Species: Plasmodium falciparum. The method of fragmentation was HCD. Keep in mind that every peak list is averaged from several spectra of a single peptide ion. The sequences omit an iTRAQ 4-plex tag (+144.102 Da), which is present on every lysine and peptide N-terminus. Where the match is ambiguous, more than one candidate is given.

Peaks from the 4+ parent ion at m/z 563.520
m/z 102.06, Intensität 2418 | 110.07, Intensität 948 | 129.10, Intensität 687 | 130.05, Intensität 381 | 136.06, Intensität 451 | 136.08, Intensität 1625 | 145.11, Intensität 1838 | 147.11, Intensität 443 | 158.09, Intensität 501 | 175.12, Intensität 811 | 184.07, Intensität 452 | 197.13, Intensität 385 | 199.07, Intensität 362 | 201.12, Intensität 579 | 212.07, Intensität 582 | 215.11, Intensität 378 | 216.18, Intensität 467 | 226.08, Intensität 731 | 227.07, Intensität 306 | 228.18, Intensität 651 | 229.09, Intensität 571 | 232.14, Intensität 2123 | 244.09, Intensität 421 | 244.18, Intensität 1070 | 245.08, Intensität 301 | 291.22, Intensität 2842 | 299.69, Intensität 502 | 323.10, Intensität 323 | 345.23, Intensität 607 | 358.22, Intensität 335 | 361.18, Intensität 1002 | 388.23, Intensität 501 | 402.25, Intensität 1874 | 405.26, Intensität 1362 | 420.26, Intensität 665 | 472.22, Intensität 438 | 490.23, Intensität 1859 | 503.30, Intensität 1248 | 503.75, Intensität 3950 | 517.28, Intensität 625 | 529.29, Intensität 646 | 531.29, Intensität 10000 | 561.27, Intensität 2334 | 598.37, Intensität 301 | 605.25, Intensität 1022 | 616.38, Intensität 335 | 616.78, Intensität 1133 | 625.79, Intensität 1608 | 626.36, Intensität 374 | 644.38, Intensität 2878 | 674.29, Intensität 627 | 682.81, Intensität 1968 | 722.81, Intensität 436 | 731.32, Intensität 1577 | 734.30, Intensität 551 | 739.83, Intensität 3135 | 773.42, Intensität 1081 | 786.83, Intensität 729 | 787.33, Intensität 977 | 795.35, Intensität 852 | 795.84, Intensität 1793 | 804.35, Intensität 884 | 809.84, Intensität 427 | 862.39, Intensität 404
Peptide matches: {"VTGEIENNEDKEDEEGR": 0.99}
Mods: only the fixed ones; Molecular formula: C85[13C]6H147N25[15N]2O39; Calculated mass: 2250.0491 Da; Explained intensity: 76%; Bond coverage: 16 of 16; Order taken from the database: none
Peak assignments:
m/z 102.06, Intensität 2418 E immonium | 110.07, Intensität 948 unknown | 129.10, Intensität 687 unknown | 130.05, Intensität 381 unknown | 136.06, Intensität 451 unknown | 136.08, Intensität 1625 unknown | 145.11, Intensität 1838 intact tag | 147.11, Intensität 443 unknown | 158.09, Intensität 501 y1-NH3 | 175.12, Intensität 811 y1 | 184.07, Intensität 452 unknown | 197.13, Intensität 385 unknown | 199.07, Intensität 362 unknown | 201.12, Intensität 579 unknown | 212.07, Intensität 582 unknown | 215.11, Intensität 378 y2-NH3 | 216.18, Intensität 467 a1 | 226.08, Intensität 731 internal EN-H2O | 227.07, Intensität 306 internal ED-H2O | 228.18, Intensität 651 unknown | 229.09, Intensität 571 internal NN | 232.14, Intensität 2123 y2 | 244.09, Intensität 421 internal EN | 244.18, Intensität 1070 b1 | 245.08, Intensität 301 internal ED | 291.22, Intensität 2842 unknown | 299.69, Intensität 502 unknown | 323.10, Intensität 323 unknown | 345.23, Intensität 607 b2 | 358.22, Intensität 335 unknown | 361.18, Intensität 1002 y3 | 388.23, Intensität 501 internal DK | 402.25, Intensität 1874 b3 | 405.26, Intensität 1362 unknown | 420.26, Intensität 665 unknown | 472.22, Intensität 438 y4-H2O | 490.23, Intensität 1859 y4 | 503.30, Intensität 1248 a4 | 503.75, Intensität 3950 y7++ | 517.28, Intensität 625 internal EDK | 529.29, Intensität 646 unknown | 531.29, Intensität 10000 b4 | 561.27, Intensität 2334 y8++ | 598.37, Intensität 301 unknown | 605.25, Intensität 1022 y5 | 616.38, Intensität 335 a5 | 616.78, Intensität 1133 y9-H2O++ | 625.79, Intensität 1608 y9++ | 626.36, Intensität 374 b5-H2O | 644.38, Intensität 2878 b5 | 674.29, Intensität 627 y10-NH3++ | 682.81, Intensität 1968 y10++ | 722.81, Intensität 436 unknown | 731.32, Intensität 1577 y11-NH3++ | 734.30, Intensität 551 y6 | 739.83, Intensität 3135 y11++ | 773.42, Intensität 1081 b6 | 786.83, Intensität 729 unknown | 787.33, Intensität 977 unknown | 795.35, Intensität 852 y12-H2O++ | 795.84, Intensität 1793 y12-NH3++ | 804.35, Intensität 884 y12++ | 809.84, Intensität 427 unknown | 862.39, Intensität 404 unknown